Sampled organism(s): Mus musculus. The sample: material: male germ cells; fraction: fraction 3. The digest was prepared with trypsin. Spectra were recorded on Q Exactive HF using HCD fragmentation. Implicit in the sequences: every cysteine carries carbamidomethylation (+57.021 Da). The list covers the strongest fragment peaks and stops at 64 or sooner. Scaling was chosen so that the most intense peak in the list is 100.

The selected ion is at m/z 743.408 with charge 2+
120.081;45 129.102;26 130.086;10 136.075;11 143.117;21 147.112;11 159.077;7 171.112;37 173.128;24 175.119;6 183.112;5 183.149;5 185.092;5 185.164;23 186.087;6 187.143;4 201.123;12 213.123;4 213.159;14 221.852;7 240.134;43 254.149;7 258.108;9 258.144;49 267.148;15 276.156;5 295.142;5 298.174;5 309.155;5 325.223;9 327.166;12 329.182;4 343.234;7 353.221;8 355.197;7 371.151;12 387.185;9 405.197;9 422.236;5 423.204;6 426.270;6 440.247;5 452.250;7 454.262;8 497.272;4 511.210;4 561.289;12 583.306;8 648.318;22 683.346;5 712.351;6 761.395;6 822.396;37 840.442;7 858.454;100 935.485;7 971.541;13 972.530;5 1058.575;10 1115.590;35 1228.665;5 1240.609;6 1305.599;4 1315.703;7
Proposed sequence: VASLGSLPLSGVEEK (confidence 0.99)
PTMs: none
Monoisotopic mass: 1484.8086 Da
Matched intensity: 63%
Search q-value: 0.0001
Source protein: Histone-lysine N-methyltransferase 2B (Kmt2b, O08550)
Protein positions: 782-796
Observed mass: 1484.801 Da
What each peak is:
| m/z | ion |
|---|---|
| 129.10 | y1-H2O+ |
| 130.09 | y1-NH3+ |
| 143.12 | a2+ |
| 147.11 | y1+ |
| 159.08 | int AS |
| 171.11 | b2+ |
| 173.13 | int SL-CO |
| 183.11 | int SL-H2O |
| 201.12 | int SL |
| 240.13 | b3-H2O+ |
| 258.14 | b3+ |
| 276.16 | y2+ |
| 298.17 | int SLP |
| 329.18 | int ASLG |
| 353.22 | b4-H2O+ |
| 355.20 | int GSLP |
| 387.19 | y3-H2O+ |
| 405.20 | y3+ |
| 454.26 | int PLSGV |
| 497.27 | b6-H2O+ |
| 561.29 | y5+ |
| 583.31 | int PLSGVE |
| 648.32 | y6+ |
| 761.40 | y7+ |
| 840.44 | y8-H2O+ |
| 858.45 | y8+ |
| 971.54 | y9+ |
| 1058.58 | y10+ |
| 1115.59 | y11+ |
| 1228.67 | y12+ |
| 1315.70 | y13+ |